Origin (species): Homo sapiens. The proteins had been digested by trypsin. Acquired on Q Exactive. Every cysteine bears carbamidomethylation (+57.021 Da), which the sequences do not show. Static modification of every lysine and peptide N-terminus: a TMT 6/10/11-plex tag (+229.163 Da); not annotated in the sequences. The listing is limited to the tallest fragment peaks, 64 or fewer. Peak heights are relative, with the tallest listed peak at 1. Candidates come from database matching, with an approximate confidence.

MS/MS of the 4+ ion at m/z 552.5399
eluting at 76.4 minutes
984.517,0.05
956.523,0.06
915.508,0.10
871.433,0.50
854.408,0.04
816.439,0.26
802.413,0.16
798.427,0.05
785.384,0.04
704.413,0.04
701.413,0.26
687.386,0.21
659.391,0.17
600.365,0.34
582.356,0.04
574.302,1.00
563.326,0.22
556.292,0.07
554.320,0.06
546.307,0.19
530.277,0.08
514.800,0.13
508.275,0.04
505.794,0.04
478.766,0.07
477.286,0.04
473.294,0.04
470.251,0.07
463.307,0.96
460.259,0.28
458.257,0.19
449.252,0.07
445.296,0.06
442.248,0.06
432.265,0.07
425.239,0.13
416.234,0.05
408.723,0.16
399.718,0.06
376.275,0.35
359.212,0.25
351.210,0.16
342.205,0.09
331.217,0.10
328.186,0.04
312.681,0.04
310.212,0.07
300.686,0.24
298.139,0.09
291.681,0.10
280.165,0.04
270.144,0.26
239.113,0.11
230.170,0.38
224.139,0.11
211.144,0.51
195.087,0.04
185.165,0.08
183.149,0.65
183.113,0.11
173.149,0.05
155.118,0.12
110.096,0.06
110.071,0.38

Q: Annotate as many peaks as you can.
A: 376.275 is y1; 463.307 is y2; 600.365 is y3; 300.686 is y3^2; 701.413 is y4; 351.210 is y4^2; 816.439 is y5; 408.723 is y5^2; 915.508 is y6; 458.257 is y6^2; 514.800 is y7^2; 563.326 is y8^2; 359.212 is b1; 460.259 is b2; 574.302 is b3; 687.386 is b4; 802.413 is b5; 445.296 is y2-H2O; 582.356 is y3-H2O; 291.681 is y3-H2O^2; 342.205 is y4-H2O^2; 798.427 is y5-H2O; 399.718 is y5-H2O^2; 449.252 is y6-H2O^2; 505.794 is y7-H2O^2; 554.320 is y8-H2O^2; 442.248 is b2-H2O; 556.292 is b3-H2O; 785.384 is b5-NH3; 871.433 is b6-H3PO4; 984.517 is b7-H3PO4; 331.217 is a1; 432.265 is a2; 546.307 is a3; 659.391 is a4; 183.149 is internal LP-CO; 211.144 is internal LP; 239.113 is internal TH; 310.212 is internal PLV; 328.186 is internal LVD; 425.239 is internal PLVD; 110.071 is imm. H; 230.170 is tag ion

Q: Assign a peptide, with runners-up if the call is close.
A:
1) ETNLDS(+79.97)LPLVDTHSK [0.99]

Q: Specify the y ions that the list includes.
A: y1, y2, y3, y4, y5, y6, y7 and y8.

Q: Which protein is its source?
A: Vimentin (VIM, P08670), residues 425 to 439.